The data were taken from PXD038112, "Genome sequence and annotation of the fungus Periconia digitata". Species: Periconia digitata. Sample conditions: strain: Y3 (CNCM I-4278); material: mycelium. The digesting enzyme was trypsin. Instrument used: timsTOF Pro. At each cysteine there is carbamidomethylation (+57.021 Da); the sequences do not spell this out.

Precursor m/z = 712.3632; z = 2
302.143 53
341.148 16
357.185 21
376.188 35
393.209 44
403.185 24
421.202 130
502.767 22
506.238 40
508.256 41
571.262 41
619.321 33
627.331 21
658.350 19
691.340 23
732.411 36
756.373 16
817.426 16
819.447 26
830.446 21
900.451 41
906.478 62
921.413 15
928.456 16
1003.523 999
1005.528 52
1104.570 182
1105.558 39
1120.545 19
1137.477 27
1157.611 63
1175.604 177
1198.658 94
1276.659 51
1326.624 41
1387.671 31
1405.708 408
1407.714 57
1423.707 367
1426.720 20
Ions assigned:
y4: 506.238
y5 +I: 619.321
y6 +L: 732.411
y7 +S: 819.447
y8 +S: 906.478
y9 +P: 1003.523
y10 +T: 1104.570
y11 +A: 1175.604
y12 +T: 1276.659
b4: 421.202
y11-H2O: 1157.611
b3-H2O: 302.143
a4: 393.209
PSSLIE internal: 627.331
Top hit: FTATPSSLIEETK (confidence 0.99)
Elemental formula: C63H102N14O23
Error: -8.7 ppm
Matched intensity: 56%
Bonds covered: 9 of 12
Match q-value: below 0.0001
Source protein: Peptidase M3A/M3B catalytic domain-containing protein (PDIGIT_LOCUS10210, A0A9W4XX57)
Residues: 20-32